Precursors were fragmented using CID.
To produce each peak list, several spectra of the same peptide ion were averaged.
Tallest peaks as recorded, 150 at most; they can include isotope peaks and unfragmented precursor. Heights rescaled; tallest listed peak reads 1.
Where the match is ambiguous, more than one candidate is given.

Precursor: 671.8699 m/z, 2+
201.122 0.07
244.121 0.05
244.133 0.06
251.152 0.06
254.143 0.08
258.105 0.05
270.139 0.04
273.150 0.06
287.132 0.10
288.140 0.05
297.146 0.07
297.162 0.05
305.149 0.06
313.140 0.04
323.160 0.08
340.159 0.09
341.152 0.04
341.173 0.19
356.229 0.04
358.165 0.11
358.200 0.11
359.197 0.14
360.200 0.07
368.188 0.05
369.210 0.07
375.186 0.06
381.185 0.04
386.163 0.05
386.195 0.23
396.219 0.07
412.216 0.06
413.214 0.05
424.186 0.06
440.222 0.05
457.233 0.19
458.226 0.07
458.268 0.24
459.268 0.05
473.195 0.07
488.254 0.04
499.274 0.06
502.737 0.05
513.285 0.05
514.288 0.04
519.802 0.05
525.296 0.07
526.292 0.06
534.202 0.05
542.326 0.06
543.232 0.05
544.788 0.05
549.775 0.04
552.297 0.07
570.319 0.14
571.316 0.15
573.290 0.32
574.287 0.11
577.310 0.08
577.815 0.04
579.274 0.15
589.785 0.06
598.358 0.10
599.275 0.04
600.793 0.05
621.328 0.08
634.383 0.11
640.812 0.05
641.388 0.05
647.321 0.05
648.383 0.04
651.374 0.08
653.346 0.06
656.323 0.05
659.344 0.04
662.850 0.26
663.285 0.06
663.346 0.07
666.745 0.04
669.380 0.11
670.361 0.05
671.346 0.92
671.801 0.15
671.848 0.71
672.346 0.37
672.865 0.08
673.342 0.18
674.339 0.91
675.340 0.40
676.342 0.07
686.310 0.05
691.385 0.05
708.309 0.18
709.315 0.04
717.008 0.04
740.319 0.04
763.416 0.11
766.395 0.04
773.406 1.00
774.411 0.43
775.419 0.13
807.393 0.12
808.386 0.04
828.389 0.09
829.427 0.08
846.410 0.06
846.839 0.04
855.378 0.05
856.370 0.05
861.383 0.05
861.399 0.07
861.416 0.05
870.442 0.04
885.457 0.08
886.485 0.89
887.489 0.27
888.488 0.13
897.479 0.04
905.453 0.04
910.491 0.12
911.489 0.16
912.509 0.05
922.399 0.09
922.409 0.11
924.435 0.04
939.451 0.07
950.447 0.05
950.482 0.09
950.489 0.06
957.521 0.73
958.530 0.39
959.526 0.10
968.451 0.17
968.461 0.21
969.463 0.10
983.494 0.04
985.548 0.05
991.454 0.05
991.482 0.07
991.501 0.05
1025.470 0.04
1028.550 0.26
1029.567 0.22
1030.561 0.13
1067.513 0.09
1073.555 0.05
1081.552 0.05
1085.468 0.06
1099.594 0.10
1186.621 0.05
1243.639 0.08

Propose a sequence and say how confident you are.
VGSAAALVTDVPSR [0.99]

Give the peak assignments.
  773.406 y7
  674.339 y6
  886.485 y8
  957.521 y9
  774.411 y7 iso1
  675.340 y6 iso1
  958.530 y9 iso1
  573.290 y5
  887.489 y8 iso1
  1028.550 y10
  662.850 p-H2O^2
  458.268 y4
  386.195 b5
  1029.567 y10 iso1
  457.233 b6
  570.319 b7
  359.197 y3
  1030.561 y10 iso2
  775.419 y7 iso2
  888.488 y8 iso2
  358.200 a5
  669.380 b8
  574.287 y5 iso1
  959.526 y9 iso2
  287.132 internal GSAA
  1099.594 y11
  651.374 b8-H2O
  1243.639 y13
  885.457 b10
  360.200 y3 iso1
  552.297 b7-H2O
  663.346 p-H2O^2 iso1
  201.122 internal VT
  297.146 b4-H2O
  676.342 y6 iso2
  542.326 a7
  244.133 y2-H2O
  1186.621 y12
  244.121 b3
  641.388 a8
  459.268 y4 iso1
  368.188 b5-H2O
  1081.552 b12
  656.323 y6-H2O

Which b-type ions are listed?
b3, b5, b6, b7, b8, b10 and b12.

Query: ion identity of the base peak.
m/z 773.406 represents y7, namely the last 7 residues (VTDVPSR), charge 1+.

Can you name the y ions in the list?
y3, y4, y5, y6, y7, y8, y9, y10, y11, y12 and y13.